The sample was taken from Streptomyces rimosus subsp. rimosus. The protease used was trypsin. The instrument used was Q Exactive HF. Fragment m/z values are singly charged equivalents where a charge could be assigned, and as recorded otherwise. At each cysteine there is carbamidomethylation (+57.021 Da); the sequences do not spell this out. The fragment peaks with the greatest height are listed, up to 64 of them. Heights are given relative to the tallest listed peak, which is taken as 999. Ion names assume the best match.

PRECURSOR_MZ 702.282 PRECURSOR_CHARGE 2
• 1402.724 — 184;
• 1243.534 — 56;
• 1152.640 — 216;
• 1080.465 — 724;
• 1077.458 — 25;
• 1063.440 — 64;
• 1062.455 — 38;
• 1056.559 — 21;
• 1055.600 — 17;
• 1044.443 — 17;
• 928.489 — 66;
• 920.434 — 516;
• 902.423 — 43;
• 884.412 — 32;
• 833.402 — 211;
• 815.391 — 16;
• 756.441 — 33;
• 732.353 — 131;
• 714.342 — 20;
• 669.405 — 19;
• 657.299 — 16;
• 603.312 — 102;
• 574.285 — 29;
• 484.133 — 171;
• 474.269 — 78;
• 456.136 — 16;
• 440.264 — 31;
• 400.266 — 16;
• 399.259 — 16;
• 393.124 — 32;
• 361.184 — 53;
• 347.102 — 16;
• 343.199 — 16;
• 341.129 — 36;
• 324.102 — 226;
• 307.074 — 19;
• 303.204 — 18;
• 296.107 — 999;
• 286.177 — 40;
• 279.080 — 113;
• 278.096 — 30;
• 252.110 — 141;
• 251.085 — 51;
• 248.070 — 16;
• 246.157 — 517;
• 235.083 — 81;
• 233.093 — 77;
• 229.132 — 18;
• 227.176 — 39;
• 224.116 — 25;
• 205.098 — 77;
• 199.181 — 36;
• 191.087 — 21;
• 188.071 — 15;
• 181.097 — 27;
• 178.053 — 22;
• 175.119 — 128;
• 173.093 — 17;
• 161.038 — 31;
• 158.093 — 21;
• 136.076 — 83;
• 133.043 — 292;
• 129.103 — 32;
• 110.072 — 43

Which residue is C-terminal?
Arginine (R).

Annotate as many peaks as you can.
y1 +R at 175.119; y2 +A at 246.157; y3 +D at 361.184; y4 +L at 474.269; y5 +E at 603.312; y6 +E at 732.353; y7 +T at 833.402; y8 +S at 920.434; y9 +C at 1080.465; y10 +Y at 1243.534; b2 +CY at 324.102; b3 +C at 484.133; y1-NH3 at 158.093; y2-NH3 at 229.132; y6-H2O at 714.342; y7-H2O at 815.391; y8-H2O at 902.423; y9-H2O at 1062.455; y9-NH3 at 1063.440; a1 at 133.043; a2 at 296.107; a3 at 456.136; internal-CS at 248.070; imm. Y at 136.076

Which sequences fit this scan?
- CYCSTEELDAR	99%

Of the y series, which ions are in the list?
y1, y2, y3, y4, y5, y6, y7, y8, y9 and y10.